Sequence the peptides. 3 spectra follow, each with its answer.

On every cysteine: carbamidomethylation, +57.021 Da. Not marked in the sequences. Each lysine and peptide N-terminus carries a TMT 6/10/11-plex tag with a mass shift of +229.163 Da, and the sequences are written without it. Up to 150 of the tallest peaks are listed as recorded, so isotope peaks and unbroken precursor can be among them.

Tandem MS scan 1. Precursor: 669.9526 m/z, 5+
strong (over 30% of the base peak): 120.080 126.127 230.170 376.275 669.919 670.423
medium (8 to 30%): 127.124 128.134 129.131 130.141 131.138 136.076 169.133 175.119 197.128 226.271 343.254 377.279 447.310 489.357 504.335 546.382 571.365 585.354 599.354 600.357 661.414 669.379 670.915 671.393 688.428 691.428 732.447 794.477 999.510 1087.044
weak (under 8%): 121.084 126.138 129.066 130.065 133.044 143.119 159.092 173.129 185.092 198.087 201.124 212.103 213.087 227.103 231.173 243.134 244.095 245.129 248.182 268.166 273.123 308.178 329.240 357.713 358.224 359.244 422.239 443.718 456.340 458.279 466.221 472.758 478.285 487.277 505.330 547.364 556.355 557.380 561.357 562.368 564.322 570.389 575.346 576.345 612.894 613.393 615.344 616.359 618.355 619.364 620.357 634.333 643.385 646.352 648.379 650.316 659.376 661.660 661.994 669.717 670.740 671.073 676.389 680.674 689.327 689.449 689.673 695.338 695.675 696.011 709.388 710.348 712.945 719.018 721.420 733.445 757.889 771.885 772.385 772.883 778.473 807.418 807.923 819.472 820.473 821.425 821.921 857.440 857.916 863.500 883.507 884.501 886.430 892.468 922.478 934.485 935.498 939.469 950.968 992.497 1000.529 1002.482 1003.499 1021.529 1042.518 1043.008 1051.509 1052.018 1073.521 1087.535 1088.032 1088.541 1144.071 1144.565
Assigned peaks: 376.275 (y1), 489.357 (y2), 546.382 (y3), 661.414 (y4), 732.447 (y5), 478.285 (b2), 615.344 (b3), 308.178 (b3(2+)), 357.713 (b4(2+)), 422.239 (b5(2+)), 472.758 (b6(2+)), 650.316 (b9(2+)), 1051.509 (b15(2+)), 1087.044 (b16(2+)), 359.244 (y1-17), 643.385 (y4-18), 458.279 (y7-17(2+)), 1144.071 (y18-18(2+)), 1042.518 (b15-18(2+)), 244.095 (int(ADG)), 120.080 (imm. F), 159.092 (imm. W), 230.170 (whole tag), 126.127 (reporter ion), 127.124 (reporter ion), 128.134 (reporter ion), 129.131 (reporter ion), 130.141 (reporter ion), 131.138 (reporter ion), 121.084 (imm. F isotope), 231.173 (whole tag isotope), 377.279 (y1 isotope), 733.445 (y5 isotope), 1052.018 (b15(2+) isotope), 1144.565 (y18-18(2+) isotope)
Rank 1: TFHVETPEEREEWTTAIQTVADGLK
Estimated probability: 99%
Bond coverage: 13 of 24
Precursor neutral mass: 3344.727 Da

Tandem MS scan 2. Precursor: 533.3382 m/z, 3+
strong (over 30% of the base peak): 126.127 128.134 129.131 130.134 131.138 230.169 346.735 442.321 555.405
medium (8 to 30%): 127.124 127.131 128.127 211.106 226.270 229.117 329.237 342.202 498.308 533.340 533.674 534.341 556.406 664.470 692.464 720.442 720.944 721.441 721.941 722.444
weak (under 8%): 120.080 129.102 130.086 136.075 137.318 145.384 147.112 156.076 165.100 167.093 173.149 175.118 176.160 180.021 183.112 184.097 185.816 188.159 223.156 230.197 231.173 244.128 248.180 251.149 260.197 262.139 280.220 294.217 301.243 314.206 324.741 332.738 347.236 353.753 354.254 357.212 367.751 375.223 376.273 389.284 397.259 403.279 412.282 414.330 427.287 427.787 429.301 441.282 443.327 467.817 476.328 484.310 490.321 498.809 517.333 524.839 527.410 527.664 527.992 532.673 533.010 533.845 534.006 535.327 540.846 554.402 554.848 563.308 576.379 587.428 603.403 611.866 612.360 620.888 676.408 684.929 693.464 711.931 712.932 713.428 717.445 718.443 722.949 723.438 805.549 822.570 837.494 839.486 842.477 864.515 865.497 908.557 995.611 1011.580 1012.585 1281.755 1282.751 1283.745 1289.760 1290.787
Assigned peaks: 376.273 (y1), 490.321 (y2), 603.403 (y3), 717.445 (y4), 864.515 (y5), 1011.580 (y6), 587.428 (b1), 294.217 (b1(2+)), 367.751 (b2(2+)), 441.282 (b3(2+)), 995.611 (b4), 498.308 (b4(2+)), 554.848 (b5(2+)), 611.866 (b6(2+)), 527.664 (p-17(3+)), 533.340 (p(3+)), 120.080 (imm. F), 230.169 (whole tag), 126.127 (reporter ion), 127.124 (reporter ion), 127.131 (reporter ion), 128.127 (reporter ion), 128.134 (reporter ion), 129.131 (reporter ion), 130.134 (reporter ion), 131.138 (reporter ion), 231.173 (whole tag isotope), 498.809 (b4(2+) isotope), 533.674 (p(3+) isotope), 534.006 (p(3+) 2nd isotope), 534.341 (p(3+) 3rd isotope), 718.443 (y4 isotope), 1012.585 (y6 isotope)
Rank 1: KFFNLNK
Estimated probability: 90%
Bond coverage: 6 of 6
Precursor neutral mass: 1596.993 Da

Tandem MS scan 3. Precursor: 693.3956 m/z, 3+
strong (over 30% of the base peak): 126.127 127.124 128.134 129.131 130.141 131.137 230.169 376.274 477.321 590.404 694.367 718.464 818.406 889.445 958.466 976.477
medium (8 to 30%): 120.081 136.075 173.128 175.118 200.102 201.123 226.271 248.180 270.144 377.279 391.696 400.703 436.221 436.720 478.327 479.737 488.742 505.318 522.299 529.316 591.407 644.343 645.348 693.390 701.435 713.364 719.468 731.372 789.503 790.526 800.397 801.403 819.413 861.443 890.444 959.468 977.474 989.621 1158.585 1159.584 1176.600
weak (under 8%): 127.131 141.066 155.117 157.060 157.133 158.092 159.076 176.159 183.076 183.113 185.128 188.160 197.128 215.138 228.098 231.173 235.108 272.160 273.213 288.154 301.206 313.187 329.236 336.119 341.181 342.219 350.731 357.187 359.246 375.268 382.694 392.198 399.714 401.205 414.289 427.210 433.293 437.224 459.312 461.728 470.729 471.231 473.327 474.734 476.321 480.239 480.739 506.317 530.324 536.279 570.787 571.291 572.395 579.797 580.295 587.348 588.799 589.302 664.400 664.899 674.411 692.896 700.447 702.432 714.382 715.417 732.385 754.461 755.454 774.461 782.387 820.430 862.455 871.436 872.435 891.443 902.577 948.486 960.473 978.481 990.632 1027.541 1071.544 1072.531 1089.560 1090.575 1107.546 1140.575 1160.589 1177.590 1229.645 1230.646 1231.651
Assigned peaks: 376.274 (y1), 477.321 (y2), 590.404 (y3), 718.464 (y4), 789.503 (y5), 902.577 (y6), 989.621 (y7), 674.411 (y11(2+)), 301.206 (b1), 414.289 (b2), 529.316 (b3), 644.343 (b4), 731.372 (b5), 818.406 (b6), 889.445 (b7), 976.477 (b8), 1089.560 (b9), 1176.600 (b10), 359.246 (y1-17), 459.312 (y2-18), 572.395 (y3-18), 700.447 (y4-18), 701.435 (y4-17), 350.731 (y4-18(2+)), 713.364 (b5-18), 800.397 (b6-18), 871.436 (b7-18), 958.466 (b8-18), 1071.544 (b9-18), 1158.585 (b10-18), 273.213 (a1), 861.443 (a7), 948.486 (a8), 693.390 (p(3+)), 141.066 (int(SA-18)), 157.133 (int(LA-28)), 159.076 (int(SA)), 173.128 (int(SI-28)), 183.113 (int(SI-18)), 185.128 (int(LA)), 197.128 (int(LT-18)), 200.102 (int(AQ)), 201.123 (int(SI)), 215.138 (int(LT)), 270.144 (int(SIS-18)), 272.160 (int(ASI)), 288.154 (int(SIS)), 313.187 (int(LAQ)), 230.169 (whole tag), 126.127 (reporter ion), 127.124 (reporter ion), 127.131 (reporter ion), 128.134 (reporter ion), 129.131 (reporter ion), 130.141 (reporter ion), 131.137 (reporter ion), 231.173 (whole tag isotope), 377.279 (y1 isotope), 478.327 (y2 isotope), 530.324 (b3 isotope), 591.407 (y3 isotope), 645.348 (b4 isotope), 702.432 (y4-17 isotope), 719.468 (y4 isotope), 801.403 (b6-18 isotope), 819.413 (b6 isotope), 872.435 (b7-18 isotope), 890.444 (b7 isotope), 891.443 (b7 2nd isotope), 959.468 (b8-18 isotope), 960.473 (b8-18 2nd isotope), 977.474 (b8 isotope), 978.481 (b8 2nd isotope), 990.632 (y7 isotope), 1159.584 (b10-18 isotope), 1160.589 (b10-18 2nd isotope)
Rank 1: AIDDSSASISLAQLTK
Estimated probability: 99%
Bond coverage: 15 of 15
Precursor neutral mass: 2077.165 Da

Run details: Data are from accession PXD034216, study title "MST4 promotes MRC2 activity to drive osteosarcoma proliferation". Organism of origin: Homo sapiens. Conditions of this sample: strain: SaOS-2; material: osteosarcoma cells; tmt mix: MST4 overexpression and empty vector control, three replicates each. Proteins were cut into peptides with trypsin. Note that the data were acquired on Orbitrap Fusion with HCD fragmentation.